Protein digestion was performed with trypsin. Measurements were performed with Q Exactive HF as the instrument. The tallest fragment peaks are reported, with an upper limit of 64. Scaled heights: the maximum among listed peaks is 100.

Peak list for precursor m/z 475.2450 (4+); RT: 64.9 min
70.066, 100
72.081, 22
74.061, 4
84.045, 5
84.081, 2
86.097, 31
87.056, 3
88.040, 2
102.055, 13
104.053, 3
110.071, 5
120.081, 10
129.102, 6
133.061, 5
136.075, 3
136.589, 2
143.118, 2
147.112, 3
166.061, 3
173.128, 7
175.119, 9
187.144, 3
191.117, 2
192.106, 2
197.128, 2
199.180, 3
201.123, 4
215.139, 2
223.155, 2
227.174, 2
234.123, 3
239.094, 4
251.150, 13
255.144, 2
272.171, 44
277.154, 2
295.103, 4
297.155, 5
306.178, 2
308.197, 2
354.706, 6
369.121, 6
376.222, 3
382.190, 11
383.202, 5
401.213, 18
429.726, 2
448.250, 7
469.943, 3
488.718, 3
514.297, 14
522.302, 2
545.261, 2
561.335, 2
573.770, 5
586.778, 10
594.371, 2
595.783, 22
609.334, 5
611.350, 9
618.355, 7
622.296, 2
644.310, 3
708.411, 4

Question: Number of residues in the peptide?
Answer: 17 amino acid residues.

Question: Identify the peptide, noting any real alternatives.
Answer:
#1 IHMPDGTSHITPPLEPR - 0.99

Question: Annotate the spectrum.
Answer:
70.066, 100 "immonium P"
72.081, 22 "?"
74.061, 4 "immonium T"
84.045, 5 "immonium E-H2O"
84.081, 2 "?"
86.097, 31 "immonium L/I"
87.056, 3 "?"
88.040, 2 "immonium D"
102.055, 13 "immonium E"
104.053, 3 "immonium M"
110.071, 5 "immonium H"
120.081, 10 "?"
129.102, 6 "?"
133.061, 5 "?"
136.075, 3 "?"
136.589, 2 "y2(2+)"
143.118, 2 "?"
147.112, 3 "?"
166.061, 3 "?"
173.128, 7 "?"
175.119, 9 "y1"
187.144, 3 "internal IT-CO"
191.117, 2 "?"
192.106, 2 "y3-H2O(2+)"
197.128, 2 "internal IT-H2O"
199.180, 3 "?"
201.123, 4 "?"
215.139, 2 "internal IT"
223.155, 2 "a2"
227.174, 2 "?"
234.123, 3 "?"
239.094, 4 "?"
251.150, 13 "b2"
255.144, 2 "y2-NH3"
272.171, 44 "y2"
277.154, 2 "?"
295.103, 4 "?"
297.155, 5 "?"
306.178, 2 "y5(2+)"
308.197, 2 "internal PPL"
354.706, 6 "y6(2+)"
369.121, 6 "?"
376.222, 3 "?"
382.190, 11 "b3"
383.202, 5 "y3-H2O"
401.213, 18 "y3"
429.726, 2 "?"
448.250, 7 "?"
469.943, 3 "?"
488.718, 3 "b9(2+)"
514.297, 14 "y4"
522.302, 2 "?"
545.261, 2 "b10(2+)"
561.335, 2 "?"
573.770, 5 "?"
586.778, 10 "b11-H2O(2+)"
594.371, 2 "?"
595.783, 22 "b11(2+)"
609.334, 5 "?"
611.350, 9 "y5"
618.355, 7 "?"
622.296, 2 "?"
644.310, 3 "b12(2+)"
708.411, 4 "?"
Looks chimeric with: GVRPAINVGLSVSR (3+), giving y4 448.250, y5 561.335, b6 594.371, y6 618.355, b7 708.411